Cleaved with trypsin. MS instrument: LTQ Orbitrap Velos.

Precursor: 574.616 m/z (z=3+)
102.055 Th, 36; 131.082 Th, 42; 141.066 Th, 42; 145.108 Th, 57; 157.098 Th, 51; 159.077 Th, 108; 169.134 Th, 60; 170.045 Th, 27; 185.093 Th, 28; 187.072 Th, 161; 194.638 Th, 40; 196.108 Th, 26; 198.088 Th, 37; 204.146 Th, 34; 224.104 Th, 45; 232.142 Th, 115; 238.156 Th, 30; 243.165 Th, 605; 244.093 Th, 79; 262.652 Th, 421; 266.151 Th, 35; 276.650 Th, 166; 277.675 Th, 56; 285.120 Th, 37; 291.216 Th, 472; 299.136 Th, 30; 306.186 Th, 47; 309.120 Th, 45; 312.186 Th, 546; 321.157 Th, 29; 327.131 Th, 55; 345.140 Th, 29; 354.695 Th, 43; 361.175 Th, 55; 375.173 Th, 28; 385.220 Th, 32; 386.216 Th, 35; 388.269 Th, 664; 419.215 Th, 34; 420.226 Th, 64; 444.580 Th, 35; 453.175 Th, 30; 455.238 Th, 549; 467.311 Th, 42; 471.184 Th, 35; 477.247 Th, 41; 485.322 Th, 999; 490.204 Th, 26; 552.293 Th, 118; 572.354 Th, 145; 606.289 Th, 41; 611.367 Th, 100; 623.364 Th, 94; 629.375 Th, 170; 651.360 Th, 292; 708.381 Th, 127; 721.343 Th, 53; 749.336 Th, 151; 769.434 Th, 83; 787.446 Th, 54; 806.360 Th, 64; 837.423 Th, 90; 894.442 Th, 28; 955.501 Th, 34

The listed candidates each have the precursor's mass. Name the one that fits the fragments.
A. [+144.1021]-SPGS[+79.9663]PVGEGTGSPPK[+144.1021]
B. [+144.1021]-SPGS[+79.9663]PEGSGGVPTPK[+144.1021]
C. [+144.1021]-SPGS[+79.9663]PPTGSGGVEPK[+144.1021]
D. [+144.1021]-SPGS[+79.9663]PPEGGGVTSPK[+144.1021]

Answer A: [+144.1021]-SPGS[+79.9663]PVGEGTGSPPK[+144.1021]. b and y ions matched: 12 for A, 5 for B, 5 for C and 6 for D.

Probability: 99%
Fragment ions: 102.055 -> imm(E) | 131.082 -> int(GT-28) | 141.066 -> int(GT-18) | 145.108 -> whole tag | 157.098 -> int(VG) | 159.077 -> int(GT) | 185.093 -> int(SP) | 187.072 -> int(GE) | 194.638 -> y2^2+ | 204.146 -> a1 | 232.142 -> b1 | 243.165 -> y3^2+ | 244.093 -> int(GEG) | 277.675 -> y4-18^2+ | 291.216 -> y1 | 306.186 -> y5-18^2+ | 345.140 -> int(GEGT) | 385.220 -> y7-18^2+ | 386.216 -> b3 | 388.269 -> y2 | 455.238 -> b4-98 | 467.311 -> y3-18 | 485.322 -> y3 | 552.293 -> b5-98 | 572.354 -> y4 | 611.367 -> y5-18 | 629.375 -> y5 | 651.360 -> b6-98 | 708.381 -> b7-98 | 721.343 -> a6 | 749.336 -> b6 | 769.434 -> y7-18 | 787.446 -> y7 | 806.360 -> b7 | 837.423 -> b8-98 | 894.442 -> b9-98 | 955.501 -> y9-18